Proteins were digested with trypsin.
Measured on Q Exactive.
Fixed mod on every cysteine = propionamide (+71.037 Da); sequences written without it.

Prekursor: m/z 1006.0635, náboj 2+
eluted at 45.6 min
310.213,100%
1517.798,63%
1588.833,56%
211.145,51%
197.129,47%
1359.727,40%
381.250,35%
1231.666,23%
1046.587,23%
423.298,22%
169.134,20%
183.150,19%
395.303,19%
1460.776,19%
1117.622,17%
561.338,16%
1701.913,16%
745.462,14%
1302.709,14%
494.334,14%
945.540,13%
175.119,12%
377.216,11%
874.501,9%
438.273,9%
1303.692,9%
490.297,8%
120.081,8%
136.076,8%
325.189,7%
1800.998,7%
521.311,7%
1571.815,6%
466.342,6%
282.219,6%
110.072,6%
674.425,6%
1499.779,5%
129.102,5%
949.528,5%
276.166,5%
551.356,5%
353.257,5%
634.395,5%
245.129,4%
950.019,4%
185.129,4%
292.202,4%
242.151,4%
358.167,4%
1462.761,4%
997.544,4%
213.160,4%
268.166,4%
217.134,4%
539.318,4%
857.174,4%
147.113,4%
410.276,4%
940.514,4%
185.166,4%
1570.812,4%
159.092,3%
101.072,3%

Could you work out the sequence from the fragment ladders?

Taking the precursor at m/z 1006.0635 with its charge of 2+, we get a neutral mass of 2010.112 Da.

For the y series, read from the C-terminus and start from water plus a proton (19.018):
y1 175.119: +156.101 = R
y2 276.166: +101.047 = T
y3 377.216: +101.050 = T
y4 490.297: +113.081 = L/I
y5 561.338: +71.041 = A
y6 674.425: +113.087 = L/I
y7 745.462: +71.037 = A
y8 874.501: +129.039 = E
y9 945.540: +71.039 = A
y10 1046.587: +101.047 = T
y11 1117.622: +71.035 = A
y12 1231.666: +114.044 = N
y13 1302.709: +71.043 = A
y14 1359.727: +57.018 = G
y15 1460.776: +101.049 = T
y16 1517.798: +57.022 = G
y17 1588.833: +71.035 = A
y18 1701.913: +113.080 = L/I
y19 1800.998: +99.085 = V
From the end of the y ladder to the whole peptide (MH+): 210.12 = a gap, perhaps L/I + P

Here is the b series, read from the N-terminus and starting from a proton (1.007):
b2 211.145: +210.138 = a gap, perhaps L/I + P
b3 310.213: +99.068 = V
b4 423.298: +113.085 = L/I
b5 494.334: +71.036 = A
b6 551.356: +57.022 = G

Putting the steps together: [210.138]VLAGTGANATAEALALTTR. This is not a full sequence. Leu and Ile weigh the same, so both are written L.

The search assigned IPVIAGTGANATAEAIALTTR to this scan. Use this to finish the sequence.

210.138 = IP (calculated 210.137)
Total: 2010.111 Da calculated, 2010.112 Da from the precursor.

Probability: 99%
Peak identities: int. PV-CO (169.13), y1 (175.12), a2 (183.15), int. IA (185.13), int. VI-CO (185.17), int. PV (197.13), b2 (211.15), int. VI (213.16), int. IAG (242.15), y2 (276.17), a3 (282.22), b3-H2O (292.20), b3 (310.21), y3 (377.22), int. PVIA (381.25), a4 (395.30), b4 (423.30), int. PVIAG (438.27), a5 (466.34), y4 (490.30), b5 (494.33), int. PVIAGT (539.32), b6 (551.36), y5 (561.34), b7-H2O (634.40), y6 (674.43), y7 (745.46), y8 (874.50), y20-H2O 2+ (940.51), y9 (945.54), y20 2+ (949.53), precursor-NH3 2+ (997.54), y10 (1046.59), y11 (1117.62), y12 (1231.67), y13 (1302.71), y14 (1359.73), y15 (1460.78), y16-H2O (1499.78), y16 (1517.80), y17-H2O (1570.81), y17-NH3 (1571.82), y17 (1588.83), y18 (1701.91), y19 (1801.00)